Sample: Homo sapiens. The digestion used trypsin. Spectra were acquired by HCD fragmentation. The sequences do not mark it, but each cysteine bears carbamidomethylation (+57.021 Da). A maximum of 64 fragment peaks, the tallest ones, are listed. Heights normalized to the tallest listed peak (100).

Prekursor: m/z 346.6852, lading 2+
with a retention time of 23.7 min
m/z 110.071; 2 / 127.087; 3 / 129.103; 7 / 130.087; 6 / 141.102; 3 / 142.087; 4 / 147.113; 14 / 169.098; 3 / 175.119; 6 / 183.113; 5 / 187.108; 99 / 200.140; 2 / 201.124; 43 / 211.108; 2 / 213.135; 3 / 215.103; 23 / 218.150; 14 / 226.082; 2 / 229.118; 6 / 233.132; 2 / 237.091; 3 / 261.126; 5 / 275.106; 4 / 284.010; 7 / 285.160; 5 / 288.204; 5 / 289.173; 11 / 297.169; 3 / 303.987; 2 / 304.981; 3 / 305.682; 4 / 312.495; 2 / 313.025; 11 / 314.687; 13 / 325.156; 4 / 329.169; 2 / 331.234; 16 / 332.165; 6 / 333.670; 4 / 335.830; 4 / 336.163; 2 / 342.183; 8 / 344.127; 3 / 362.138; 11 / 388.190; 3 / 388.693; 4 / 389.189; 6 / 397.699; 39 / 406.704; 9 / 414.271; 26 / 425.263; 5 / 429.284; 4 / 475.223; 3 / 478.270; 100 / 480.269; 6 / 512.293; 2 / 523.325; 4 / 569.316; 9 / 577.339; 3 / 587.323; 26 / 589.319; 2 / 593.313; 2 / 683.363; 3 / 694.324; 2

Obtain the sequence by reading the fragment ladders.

In neutral form, the 2+ precursor at m/z 346.6852 has a mass of 691.356 Da.

With water plus a proton (19.018) as the starting point, the y ladder from the C-terminus reads:
y1 147.113: +128.095 = K
y2 218.150: +71.037 = A
y3 331.234: +113.084 = L/I
y4 478.270: +147.036 = M(+15.99)
y5 577.339: +99.069 = V
Beyond the last y ion, up to the whole peptide (MH+): 115.02 = D

Reading the b ions from the N-terminus, with a proton (1.007) as the start:
b2 215.103: +214.096 = a gap consistent with D + V
b3 362.138: +147.035 = M(+15.99)
b4 475.223: +113.085 = L/I
Gap between the last b ion and the whole peptide (MH+, less water): 199.13 = a gap consistent with A + K

The matched peptide is DVM[+15.9949]LAK, calculated mass 691.357 Da. These steps cannot tell L from I.

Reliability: 99%
What each peak is:
y1 +K: 147.113
y2 +A: 218.150
y3 +L: 331.234
y4 +M[+15.9949]: 478.270
y5 +V: 577.339
y5 2+: 289.173
b2 +DV: 215.103
b3 +M[+15.9949]: 362.138
b4 +L: 475.223
y1-H2O: 129.103
y1-NH3: 130.087
y2-H2O: 200.140
y2-NH3: 201.124
y4-CH4SO: 414.271
b3-H2O: 344.127
a2: 187.108
p-CH4SO 2+: 314.687
M[+15.9949]L-CO internal: 233.132
M[+15.9949]L internal: 261.126
M[+15.9949]LA internal: 332.165
Probable second peptide in the scan: DLENGSHIR (3+), giving y1 175.119, b2 229.118, y2 288.204, y3 425.263, y4 512.293, y5 569.316, y6 683.363